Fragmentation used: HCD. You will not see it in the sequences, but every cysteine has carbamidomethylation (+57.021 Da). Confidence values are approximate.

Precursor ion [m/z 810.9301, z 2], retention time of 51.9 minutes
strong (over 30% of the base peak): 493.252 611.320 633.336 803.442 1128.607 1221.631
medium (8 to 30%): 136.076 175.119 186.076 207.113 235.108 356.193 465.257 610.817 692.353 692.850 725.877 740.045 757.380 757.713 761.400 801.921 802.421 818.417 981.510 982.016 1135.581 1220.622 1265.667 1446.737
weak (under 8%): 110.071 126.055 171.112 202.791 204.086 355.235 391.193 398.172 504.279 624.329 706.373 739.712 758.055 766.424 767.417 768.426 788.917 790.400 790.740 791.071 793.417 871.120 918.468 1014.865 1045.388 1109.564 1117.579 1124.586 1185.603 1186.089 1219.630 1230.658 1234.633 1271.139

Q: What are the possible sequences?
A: VAGQHPLDWLLTDR (99%)

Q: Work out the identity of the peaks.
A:
- y1, 175.119
- y3, 391.193
- y4, 504.279
- y6, 803.442
- y7, 918.468
- y9, 1128.607
- y10, 1265.667
- y10++, 633.336
- y12++, 725.877
- y13++, 761.400
- b2, 171.112
- b4, 356.193
- b5, 493.252
- b8, 818.417
- b10, 1117.579
- b11, 1230.658
- b13, 1446.737
- y10-H2O++, 624.329
- a5, 465.257
- p-H2O++, 801.921
- p-NH3++, 802.421
- imm(H), 110.071